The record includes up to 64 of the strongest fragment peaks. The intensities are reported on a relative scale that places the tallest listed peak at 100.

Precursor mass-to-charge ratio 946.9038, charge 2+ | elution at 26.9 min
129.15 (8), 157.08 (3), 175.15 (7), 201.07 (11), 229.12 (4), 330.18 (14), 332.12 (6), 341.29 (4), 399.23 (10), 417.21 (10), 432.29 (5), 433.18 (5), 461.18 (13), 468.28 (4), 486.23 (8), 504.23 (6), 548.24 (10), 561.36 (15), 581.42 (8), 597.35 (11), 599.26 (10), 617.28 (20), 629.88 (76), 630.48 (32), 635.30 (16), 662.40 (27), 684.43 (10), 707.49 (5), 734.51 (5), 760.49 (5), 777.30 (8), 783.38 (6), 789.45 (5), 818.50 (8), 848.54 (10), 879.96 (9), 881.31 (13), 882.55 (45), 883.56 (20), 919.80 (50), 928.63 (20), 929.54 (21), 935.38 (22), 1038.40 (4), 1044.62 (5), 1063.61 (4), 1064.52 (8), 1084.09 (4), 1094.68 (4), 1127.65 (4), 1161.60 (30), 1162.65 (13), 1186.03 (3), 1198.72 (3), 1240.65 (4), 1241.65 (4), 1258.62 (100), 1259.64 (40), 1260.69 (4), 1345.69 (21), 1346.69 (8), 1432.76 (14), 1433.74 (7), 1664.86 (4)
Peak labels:
157.08 y1-H2O
175.15 y1
201.07 a2
229.12 b2
332.12 b3
461.18 b4
468.28 y9++
548.24 b5
561.36 y5
581.42 y11++
617.28 b6-H2O
629.88 y12++
635.30 b6
662.40 y6
760.49 y7-NH3
777.30 y7
848.54 y8
881.31 y17++
935.38 y9
1064.52 y10
1161.60 y11
1162.65 y11 13C
1240.65 y12-H2O
1258.62 y12
1259.64 y12 13C
1345.69 y13
1346.69 y13 13C
1432.76 y14
1433.74 y14 13C
1664.86 y16
Candidate: MPCESSPPESADTPTSTR
P(correct): 0.99
Mods: none; Formula: C75H121N21O32S2; Calculated monoisotopic mass: 1891.7928 Da; Error: +0.1 ppm; Bonds covered: 14 of 17; Protein: Proliferation marker protein Ki-67 (MKI67, P46013); Taxon: Homo sapiens; Measured neutral mass: 1891.793 Da; Order not fixed by the main ion series: P14-T17

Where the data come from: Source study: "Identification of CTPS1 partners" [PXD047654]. Sample origin: Homo sapiens. Digested with trypsin. Instrument: Orbitrap Fusion; fragmentation: HCD. Fragment m/z values are accurate only to about 0.5.